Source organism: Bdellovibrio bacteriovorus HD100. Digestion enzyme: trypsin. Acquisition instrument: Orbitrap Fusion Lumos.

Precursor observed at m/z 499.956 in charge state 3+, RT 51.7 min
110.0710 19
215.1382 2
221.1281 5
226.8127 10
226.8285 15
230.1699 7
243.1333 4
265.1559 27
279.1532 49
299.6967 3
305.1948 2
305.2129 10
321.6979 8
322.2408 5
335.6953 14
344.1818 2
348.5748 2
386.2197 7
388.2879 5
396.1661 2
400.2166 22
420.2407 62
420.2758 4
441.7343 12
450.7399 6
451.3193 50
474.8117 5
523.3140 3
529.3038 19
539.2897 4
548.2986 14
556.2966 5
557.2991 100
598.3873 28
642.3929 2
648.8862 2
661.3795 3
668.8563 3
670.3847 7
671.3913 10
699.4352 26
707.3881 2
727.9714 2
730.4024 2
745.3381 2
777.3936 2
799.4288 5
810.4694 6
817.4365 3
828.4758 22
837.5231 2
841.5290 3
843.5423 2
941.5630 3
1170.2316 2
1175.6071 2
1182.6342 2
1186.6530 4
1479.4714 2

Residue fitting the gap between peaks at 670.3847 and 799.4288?
Gap 129.0441: glutamate (E), residue mass 129.0426.

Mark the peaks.
451.32: y_1 | 598.39: y_2 | 299.70: y_2(2+) | 699.44: y_3 | 828.48: y_4 | 941.56: y_5 | 420.24: b_1 | 557.30: b_2 | 279.15: b_2(2+) | 670.38: b_3 | 335.70: b_3(2+) | 799.43: b_4 | 400.22: b_4(2+) | 450.74: b_5(2+) | 810.47: y_4-18 | 539.29: b_2-18 | 441.73: b_5-18(2+) | 529.30: a_2 | 642.39: a_3 | 215.14: int(LE-28) | 243.13: int(LE) | 344.18: int(LET) | 110.07: H immonium | 305.21: whole tag

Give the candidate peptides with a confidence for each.
1. (tmtpro)-DHLETFK(tmtpro) [very high, 99%]

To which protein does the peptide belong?
Methylglyoxal synthase (mgsA, Q6MIV1), residues 27 to 33.